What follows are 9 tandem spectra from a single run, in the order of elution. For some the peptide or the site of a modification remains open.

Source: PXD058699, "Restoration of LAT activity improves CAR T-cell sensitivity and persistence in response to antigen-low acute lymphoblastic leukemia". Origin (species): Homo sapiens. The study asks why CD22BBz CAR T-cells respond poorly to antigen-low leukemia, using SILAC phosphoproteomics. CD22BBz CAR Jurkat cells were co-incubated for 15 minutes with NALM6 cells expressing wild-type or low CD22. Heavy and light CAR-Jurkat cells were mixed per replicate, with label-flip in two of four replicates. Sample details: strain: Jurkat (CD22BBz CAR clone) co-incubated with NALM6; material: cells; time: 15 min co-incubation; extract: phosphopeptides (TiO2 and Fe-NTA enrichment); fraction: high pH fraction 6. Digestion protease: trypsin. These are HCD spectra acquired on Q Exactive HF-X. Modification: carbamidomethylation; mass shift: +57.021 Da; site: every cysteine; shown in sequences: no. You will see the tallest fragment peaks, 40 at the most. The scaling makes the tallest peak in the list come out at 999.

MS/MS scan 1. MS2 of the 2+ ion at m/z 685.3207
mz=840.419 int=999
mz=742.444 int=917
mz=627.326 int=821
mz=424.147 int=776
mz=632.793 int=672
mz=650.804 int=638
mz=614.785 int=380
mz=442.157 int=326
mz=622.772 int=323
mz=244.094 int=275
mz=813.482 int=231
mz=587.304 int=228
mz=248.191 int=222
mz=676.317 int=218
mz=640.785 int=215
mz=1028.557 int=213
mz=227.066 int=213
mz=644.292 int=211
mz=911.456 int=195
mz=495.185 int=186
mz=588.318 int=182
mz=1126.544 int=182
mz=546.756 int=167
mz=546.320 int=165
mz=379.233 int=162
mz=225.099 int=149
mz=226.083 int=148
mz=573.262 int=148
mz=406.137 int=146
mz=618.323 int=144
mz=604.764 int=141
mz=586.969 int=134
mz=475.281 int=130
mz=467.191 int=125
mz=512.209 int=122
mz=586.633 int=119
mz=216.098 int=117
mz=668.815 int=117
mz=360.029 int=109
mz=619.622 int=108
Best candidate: QDGGTAPVASAS[Phospho]PK[Label:2H(4)]
Confidence in the match: 0.80
Also possible: QDGGTAPVAS[Phospho]ASPK[Label:2H(4)], probability 0.05
Localization is not certain.
Measured neutral mass: 1368.627 Da
Fragment assignments for the leading candidate: {"248.191": "y2 +PK[Label:2H(4)]", "573.262": "y5 +SAS[Phospho]", "644.292": "y6 +A", "840.419": "y8 +PV", "911.456": "y9 +A", "1126.544": "y12 +GGT", "244.094": "b2 +QD", "475.281": "y5-H3PO4", "546.320": "y6-H3PO4", "742.444": "y8-H3PO4", "813.482": "y9-H3PO4", "226.083": "b2-H2O", "227.066": "b2-NH3", "442.157": "b5-NH3", "512.209": "b6-H2O", "216.098": "a2", "676.317": "precursor-H2O++"}

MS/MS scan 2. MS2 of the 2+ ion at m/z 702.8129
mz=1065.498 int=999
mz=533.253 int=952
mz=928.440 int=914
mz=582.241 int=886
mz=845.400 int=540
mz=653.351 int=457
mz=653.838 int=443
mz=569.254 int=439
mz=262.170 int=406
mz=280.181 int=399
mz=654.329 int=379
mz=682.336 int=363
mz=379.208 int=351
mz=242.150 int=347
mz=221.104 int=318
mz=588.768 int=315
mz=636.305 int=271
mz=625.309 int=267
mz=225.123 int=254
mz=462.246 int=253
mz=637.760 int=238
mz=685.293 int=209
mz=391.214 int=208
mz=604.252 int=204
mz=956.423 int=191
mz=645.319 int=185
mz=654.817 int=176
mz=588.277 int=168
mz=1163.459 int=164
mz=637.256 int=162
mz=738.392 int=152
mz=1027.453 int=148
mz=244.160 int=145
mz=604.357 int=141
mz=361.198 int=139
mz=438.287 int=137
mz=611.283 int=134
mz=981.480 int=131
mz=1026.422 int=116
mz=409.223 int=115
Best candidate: LQHT[Phospho]YLCEEK[Label:2H(4)]
Confidence in the match: 0.99
Molecular formula: C57H86[2H]4N15O22PS
Theoretical neutral mass: 1403.6094 Da
Bonds covered: 7 of 9
Measured neutral mass: 1403.611 Da
Fragment assignments: {"280.181": "y2 +EK[Label:2H(4)]", "409.223": "y3 +E", "569.254": "y4 +C", "682.336": "y5 +L", "845.400": "y6 +Y", "1026.422": "y7 +T[Phospho]", "582.241": "y8++ +H", "242.150": "b2 +LQ", "379.208": "b3 +H", "262.170": "y2-H2O", "391.214": "y3-H2O", "928.440": "y7-H3PO4", "1065.498": "y8-H3PO4", "533.253": "y8-H3PO4++", "637.760": "y9-NH3++", "225.123": "b2-NH3", "361.198": "b3-H2O", "462.246": "b4-H3PO4", "625.309": "b5-H3PO4", "738.392": "b6-H3PO4"}

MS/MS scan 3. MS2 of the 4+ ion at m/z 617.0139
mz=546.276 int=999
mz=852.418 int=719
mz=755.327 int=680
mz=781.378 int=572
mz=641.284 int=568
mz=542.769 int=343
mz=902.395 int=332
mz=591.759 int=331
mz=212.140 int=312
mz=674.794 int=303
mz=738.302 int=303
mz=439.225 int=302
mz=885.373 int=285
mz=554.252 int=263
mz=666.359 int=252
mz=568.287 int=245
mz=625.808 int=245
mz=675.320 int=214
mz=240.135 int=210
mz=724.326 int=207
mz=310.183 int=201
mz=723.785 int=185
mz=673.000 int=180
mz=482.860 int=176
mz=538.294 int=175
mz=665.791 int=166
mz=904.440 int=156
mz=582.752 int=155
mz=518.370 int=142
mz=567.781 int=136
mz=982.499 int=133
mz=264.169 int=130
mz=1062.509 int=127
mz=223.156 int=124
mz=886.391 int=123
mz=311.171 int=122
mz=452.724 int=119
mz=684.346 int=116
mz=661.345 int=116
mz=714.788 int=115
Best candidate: ER[Label:13C(6)]ER[Label:13C(6)]DHS[Phospho]PT[Phospho]PSVFNSDEER[Label:13C(6)]
Confidence in the match: 0.80
Also possible: ER[Label:13C(6)]ER[Label:13C(6)]DHS[Phospho]PTPS[Phospho]VFNSDEER[Label:13C(6)], probability 0.10
Localization is not certain.
Measured neutral mass: 2464.026 Da
Fragment assignments for the leading candidate: {"310.183": "y2 +ER[Label:13C(6)]", "439.225": "y3 +E", "554.252": "y4 +D", "641.284": "y5 +S", "755.327": "y6 +N", "902.395": "y7 +F", "738.302": "y6-NH3", "885.373": "y7-NH3", "904.440": "b7-H3PO4", "452.724": "b7-H3PO4++", "591.759": "b9-H3PO4++", "723.785": "b11-H2O++"}

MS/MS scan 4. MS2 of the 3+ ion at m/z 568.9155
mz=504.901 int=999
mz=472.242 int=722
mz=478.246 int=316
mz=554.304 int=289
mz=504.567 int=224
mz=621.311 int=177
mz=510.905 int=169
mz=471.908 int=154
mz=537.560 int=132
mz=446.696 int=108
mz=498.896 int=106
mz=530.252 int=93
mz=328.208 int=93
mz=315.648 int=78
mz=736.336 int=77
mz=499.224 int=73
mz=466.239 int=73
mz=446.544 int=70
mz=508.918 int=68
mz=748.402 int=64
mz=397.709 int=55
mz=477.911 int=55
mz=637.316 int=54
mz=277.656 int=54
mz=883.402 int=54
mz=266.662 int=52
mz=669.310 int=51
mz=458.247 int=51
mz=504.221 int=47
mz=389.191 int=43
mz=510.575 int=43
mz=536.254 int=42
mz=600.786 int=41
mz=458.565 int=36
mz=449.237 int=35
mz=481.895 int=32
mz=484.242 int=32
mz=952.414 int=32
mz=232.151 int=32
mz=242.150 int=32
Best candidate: S[Phospho]SIHNFM[Oxidation]THPEFR[Label:13C(6)]
Confidence in the match: 0.30
Also possible: SS[Phospho]IHNFM[Oxidation]THPEFR[Label:13C(6)], probability 0.25; other, probability 0.45
Localization is not certain.
Measured neutral mass: 1703.725 Da
Fragment assignments for the leading candidate: {"328.208": "y2 +FR[Label:13C(6)]", "554.304": "y4 +PE", "277.656": "y4++", "600.786": "y9++", "669.310": "y10++ +H", "446.544": "y10+++", "484.242": "y11+++ +I", "637.316": "y10-CH4SO++", "536.254": "precursor-H3PO4+++"}

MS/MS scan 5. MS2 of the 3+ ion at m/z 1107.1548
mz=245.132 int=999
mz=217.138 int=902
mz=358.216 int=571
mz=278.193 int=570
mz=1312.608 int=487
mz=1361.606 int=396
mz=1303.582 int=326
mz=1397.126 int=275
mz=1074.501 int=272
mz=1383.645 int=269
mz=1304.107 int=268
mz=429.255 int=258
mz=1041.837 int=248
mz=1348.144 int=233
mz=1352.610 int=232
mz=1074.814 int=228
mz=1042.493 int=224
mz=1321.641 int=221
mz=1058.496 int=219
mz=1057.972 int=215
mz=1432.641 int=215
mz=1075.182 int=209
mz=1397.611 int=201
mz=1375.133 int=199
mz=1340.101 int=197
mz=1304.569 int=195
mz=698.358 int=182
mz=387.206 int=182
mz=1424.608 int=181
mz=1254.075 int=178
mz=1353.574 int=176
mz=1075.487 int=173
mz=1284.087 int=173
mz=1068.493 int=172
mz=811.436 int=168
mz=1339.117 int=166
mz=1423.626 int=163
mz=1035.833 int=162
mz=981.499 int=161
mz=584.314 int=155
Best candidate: MLLAAGSAASGNNHR[Label:13C(6)]DDDTAS[Phospho]VTS[Phospho]LNSSATGR[Label:13C(6)]
Confidence in the match: 0.25
Also possible: MLLAAGSAAS[Phospho]GNNHR[Label:13C(6)]DDDTASVTS[Phospho]LNSSATGR[Label:13C(6)], probability 0.15; MLLAAGSAASGNNHR[Label:13C(6)]DDDT[Phospho]ASVTS[Phospho]LNSSATGR[Label:13C(6)], probability 0.10; MLLAAGS[Phospho]AASGNNHR[Label:13C(6)]DDDTASVTS[Phospho]LNSSATGR[Label:13C(6)], probability 0.10; other, probability 0.40
Localization is not certain.
Measured neutral mass: 3318.443 Da
Fragment assignments for the leading candidate: {"584.314": "y6", "698.358": "y7 +N", "811.436": "y8 +L", "245.132": "b2 +ML", "358.216": "b3 +L", "429.255": "b4 +A", "981.499": "y10-H3PO4", "1254.075": "y24-H3PO4++", "1361.606": "y27-H3PO4++", "1397.126": "y28-H3PO4++", "1432.641": "y29-H3PO4++", "217.138": "a2", "1074.501": "precursor-H3PO4+++"}

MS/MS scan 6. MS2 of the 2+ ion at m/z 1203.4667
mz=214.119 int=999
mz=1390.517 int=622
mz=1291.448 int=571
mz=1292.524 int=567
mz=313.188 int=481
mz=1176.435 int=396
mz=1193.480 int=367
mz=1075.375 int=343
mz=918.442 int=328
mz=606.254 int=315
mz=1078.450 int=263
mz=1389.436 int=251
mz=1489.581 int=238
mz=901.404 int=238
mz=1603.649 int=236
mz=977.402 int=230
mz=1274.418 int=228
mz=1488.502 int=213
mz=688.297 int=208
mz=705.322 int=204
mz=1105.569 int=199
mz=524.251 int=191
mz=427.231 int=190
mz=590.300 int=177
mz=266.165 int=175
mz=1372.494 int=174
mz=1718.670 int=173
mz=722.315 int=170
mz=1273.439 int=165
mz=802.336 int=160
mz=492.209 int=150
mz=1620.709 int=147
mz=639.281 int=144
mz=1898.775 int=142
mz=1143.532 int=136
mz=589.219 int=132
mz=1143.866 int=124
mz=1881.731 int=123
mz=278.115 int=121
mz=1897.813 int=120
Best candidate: NVVNYDNVVDTGS[Phospho]ET[Phospho]DEEDK[Label:2H(4)]
Confidence in the match: 0.95
Molecular formula: C91H138[2H]4N24O48P2
Theoretical neutral mass: 2404.9135 Da
Bonds covered: 11 of 19
Measured neutral mass: 2404.919 Da
Fragment assignments: {"266.165": "y2 +DK[Label:2H(4)]", "524.251": "y4 +EE", "639.281": "y5 +D", "1274.418": "y10", "1389.436": "y11 +D", "1488.502": "y12 +V", "214.119": "b2 +NV", "313.188": "b3 +V", "427.231": "b4 +N", "590.300": "b5 +Y", "705.322": "b6 +D", "918.442": "b8 +NV", "722.315": "y6-H3PO4", "1075.375": "y9-H3PO4", "1176.435": "y10-H3PO4", "1291.448": "y11-H3PO4", "1390.517": "y12-H3PO4", "1489.581": "y13-H3PO4", "1603.649": "y14-H3PO4", "1718.670": "y15-H3PO4", "1881.731": "y16-H3PO4", "688.297": "b6-NH3", "802.336": "b7-NH3", "901.404": "b8-NH3", "278.115": "int NY", "492.209": "int VNYD"}

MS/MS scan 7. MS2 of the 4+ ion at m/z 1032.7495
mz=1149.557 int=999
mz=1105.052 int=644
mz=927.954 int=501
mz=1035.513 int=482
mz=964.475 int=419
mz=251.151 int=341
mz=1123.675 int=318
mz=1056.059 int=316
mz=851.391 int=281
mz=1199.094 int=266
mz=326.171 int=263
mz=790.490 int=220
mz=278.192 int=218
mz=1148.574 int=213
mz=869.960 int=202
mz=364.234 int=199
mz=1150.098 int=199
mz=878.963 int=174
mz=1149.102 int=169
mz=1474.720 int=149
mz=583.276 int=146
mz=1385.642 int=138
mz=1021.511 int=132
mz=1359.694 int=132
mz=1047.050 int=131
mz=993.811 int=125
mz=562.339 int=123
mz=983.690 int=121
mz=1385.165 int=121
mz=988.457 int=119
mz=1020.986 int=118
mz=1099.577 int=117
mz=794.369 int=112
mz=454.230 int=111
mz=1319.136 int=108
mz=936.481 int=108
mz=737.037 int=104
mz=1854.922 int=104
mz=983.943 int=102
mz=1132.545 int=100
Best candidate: LHIAEDDGIANPLDQETSPASVPNHESS[Phospho]PHVSQALLPR[Label:13C(6)]
Confidence in the match: 0.75
Also possible: LHIAEDDGIANPLDQETSPASVPNHES[Phospho]SPHVSQALLPR[Label:13C(6)], probability 0.15
Localization is not certain.
Measured neutral mass: 4126.969 Da
Fragment assignments for the leading candidate: {"278.192": "y2 +PR[Label:13C(6)]", "790.490": "y7", "1123.675": "y10 +PHV", "562.339": "y10++", "927.954": "y16++", "1105.052": "y20++", "737.037": "y20+++", "1148.574": "y21++ +S", "1199.094": "y22++ +T", "1385.165": "y25++ +DQE", "993.811": "y27+++ +PL", "251.151": "b2 +LH", "364.234": "b3 +I", "794.369": "b7", "851.391": "b8 +G", "964.475": "b9 +I", "1035.513": "b10 +A", "1149.557": "b11 +N", "1359.694": "b13 +PL", "1474.720": "b14 +D", "878.963": "y16-H3PO4++", "1056.059": "y20-H3PO4++", "1099.577": "y21-H3PO4++", "1150.098": "y22-H3PO4++", "1319.136": "y24-NH3++", "936.481": "a9", "326.171": "int PLD", "454.230": "int PLDQ", "583.276": "int PLDQE"}

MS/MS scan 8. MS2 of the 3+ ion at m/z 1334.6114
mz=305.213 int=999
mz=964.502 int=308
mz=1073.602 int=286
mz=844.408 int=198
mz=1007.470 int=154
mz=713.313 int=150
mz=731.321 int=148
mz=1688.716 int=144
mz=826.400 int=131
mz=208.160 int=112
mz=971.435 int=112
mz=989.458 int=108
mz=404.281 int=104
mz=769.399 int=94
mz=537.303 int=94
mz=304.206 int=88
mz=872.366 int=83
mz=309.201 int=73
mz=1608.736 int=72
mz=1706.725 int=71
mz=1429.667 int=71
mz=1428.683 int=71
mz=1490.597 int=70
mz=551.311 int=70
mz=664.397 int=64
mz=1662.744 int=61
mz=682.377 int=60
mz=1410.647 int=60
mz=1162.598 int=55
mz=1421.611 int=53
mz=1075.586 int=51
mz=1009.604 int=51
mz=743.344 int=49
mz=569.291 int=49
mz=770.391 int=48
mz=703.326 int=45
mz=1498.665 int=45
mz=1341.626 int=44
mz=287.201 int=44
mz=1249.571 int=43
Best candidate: TAGEDTGVIYPSVEDSQEVCTTSFSTS[Phospho]PPSQLM[Oxidation]VPGK[Label:2H(4)]
Confidence in the match: 0.65
Also possible: TAGEDTGVIYPSVEDSQEVCTTSFS[Phospho]TSPPSQLM[Oxidation]VPGK[Label:2H(4)], probability 0.05; TAGEDTGVIYPSVEDSQEVCTTSFST[Phospho]SPPSQLM[Oxidation]VPGK[Label:2H(4)], probability 0.05; other, probability 0.25
Localization is not certain.
Measured neutral mass: 4000.812 Da
Fragment assignments for the leading candidate: {"208.160": "y2 +GK[Label:2H(4)]", "305.213": "y3 +P", "404.281": "y4 +V", "551.311": "y5 +M[Oxidation]", "664.397": "y6 +L", "1073.602": "y10", "537.303": "y10++", "1428.683": "y13 +STS[Phospho]", "731.321": "b8", "844.408": "b9 +I", "1007.470": "b10 +Y", "287.201": "y3-H2O", "1009.604": "y10-CH4SO", "713.313": "b8-H2O", "826.400": "b9-H2O", "989.458": "b10-H2O", "703.326": "a8"}

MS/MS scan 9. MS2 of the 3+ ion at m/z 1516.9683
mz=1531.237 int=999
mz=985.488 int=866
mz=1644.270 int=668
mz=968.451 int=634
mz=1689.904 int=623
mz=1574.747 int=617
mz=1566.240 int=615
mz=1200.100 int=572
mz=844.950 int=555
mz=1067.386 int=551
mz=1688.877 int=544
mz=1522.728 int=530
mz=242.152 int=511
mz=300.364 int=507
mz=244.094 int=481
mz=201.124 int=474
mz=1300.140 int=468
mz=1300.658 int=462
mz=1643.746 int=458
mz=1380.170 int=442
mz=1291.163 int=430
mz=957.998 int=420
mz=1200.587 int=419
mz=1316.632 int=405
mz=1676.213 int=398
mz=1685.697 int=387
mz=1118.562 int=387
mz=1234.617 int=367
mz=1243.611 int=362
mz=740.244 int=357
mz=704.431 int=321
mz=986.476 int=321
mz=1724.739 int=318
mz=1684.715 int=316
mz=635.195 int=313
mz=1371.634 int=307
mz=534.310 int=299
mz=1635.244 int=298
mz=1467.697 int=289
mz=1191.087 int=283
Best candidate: SLLQENNWPPHR[Label:13C(6)]PIPEYGTYSLCSSQSSS[Phospho]PTEM[Oxidation]DENES[Phospho]
Confidence in the match: 0.50
Also possible: SLLQENNWPPHR[Label:13C(6)]PIPEYGTYSLCSSQSS[Phospho]SPTEM[Oxidation]DENES[Phospho], probability 0.10; SLLQENNWPPHR[Label:13C(6)]PIPEYGTYSLCSSQSSSPT[Phospho]EM[Oxidation]DENES[Phospho], probability 0.10; SLLQENNWPPHR[Label:13C(6)]PIPEYGTYSLCSSQSS[Phospho]S[Phospho]PTEM[Oxidation]DENES, probability 0.10; other, probability 0.20
Localization is not certain.
Measured neutral mass: 4547.883 Da
Fragment assignments for the leading candidate: {"201.124": "b2 +SL", "985.488": "b8", "1316.632": "b11 +PPH", "1688.877": "b14 +R[Label:13C(6)]PI", "844.950": "b14++", "957.998": "b16++ +PE", "1118.562": "b19++ +YGT", "1200.100": "b20++ +Y", "1243.611": "b21++ +S", "1300.140": "b22++ +L", "1380.170": "b23++ +C", "1531.237": "b26++ +SSQ", "1574.747": "b27++ +S", "968.451": "b8-NH3", "1191.087": "b20-H2O++", "1234.617": "b21-H2O++", "1291.163": "b22-H2O++", "1371.634": "b23-NH3++", "1522.728": "b26-NH3++", "1566.240": "b27-NH3++", "242.152": "int LQ", "244.094": "int EN", "704.431": "int PPHR[Label:13C(6)]PI"}